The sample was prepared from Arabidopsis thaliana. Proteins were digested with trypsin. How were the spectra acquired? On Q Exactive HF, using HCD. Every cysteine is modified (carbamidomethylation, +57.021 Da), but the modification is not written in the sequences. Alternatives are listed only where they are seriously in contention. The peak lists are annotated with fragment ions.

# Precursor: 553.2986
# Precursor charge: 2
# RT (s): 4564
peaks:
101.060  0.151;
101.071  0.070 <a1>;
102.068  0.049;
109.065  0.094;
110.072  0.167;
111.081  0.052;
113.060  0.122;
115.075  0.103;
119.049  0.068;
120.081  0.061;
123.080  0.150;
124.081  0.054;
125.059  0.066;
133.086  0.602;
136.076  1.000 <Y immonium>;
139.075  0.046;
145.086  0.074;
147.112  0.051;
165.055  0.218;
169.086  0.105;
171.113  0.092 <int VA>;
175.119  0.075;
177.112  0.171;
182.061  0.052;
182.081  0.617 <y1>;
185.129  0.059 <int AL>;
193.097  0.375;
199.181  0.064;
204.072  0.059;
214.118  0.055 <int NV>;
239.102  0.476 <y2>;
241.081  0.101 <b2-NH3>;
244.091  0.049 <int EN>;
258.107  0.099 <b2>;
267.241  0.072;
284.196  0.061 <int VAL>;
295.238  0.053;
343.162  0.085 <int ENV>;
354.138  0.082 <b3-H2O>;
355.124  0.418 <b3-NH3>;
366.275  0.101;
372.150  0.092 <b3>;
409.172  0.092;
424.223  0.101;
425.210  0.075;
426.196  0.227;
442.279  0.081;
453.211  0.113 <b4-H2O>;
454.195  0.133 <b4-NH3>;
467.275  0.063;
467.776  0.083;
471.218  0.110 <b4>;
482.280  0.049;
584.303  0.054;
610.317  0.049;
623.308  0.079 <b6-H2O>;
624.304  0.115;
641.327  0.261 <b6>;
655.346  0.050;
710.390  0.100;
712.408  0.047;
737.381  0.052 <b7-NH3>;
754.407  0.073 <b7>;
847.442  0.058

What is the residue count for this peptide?
Number of residues: 10.

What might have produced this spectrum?
QENVVALLGY, probability 0.99

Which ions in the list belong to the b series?
b2, b3, b4, b6 and b7.

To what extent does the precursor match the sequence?
The deviation from the calculated m/z of 553.2980 is +1.0 ppm.

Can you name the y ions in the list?
y1 and y2.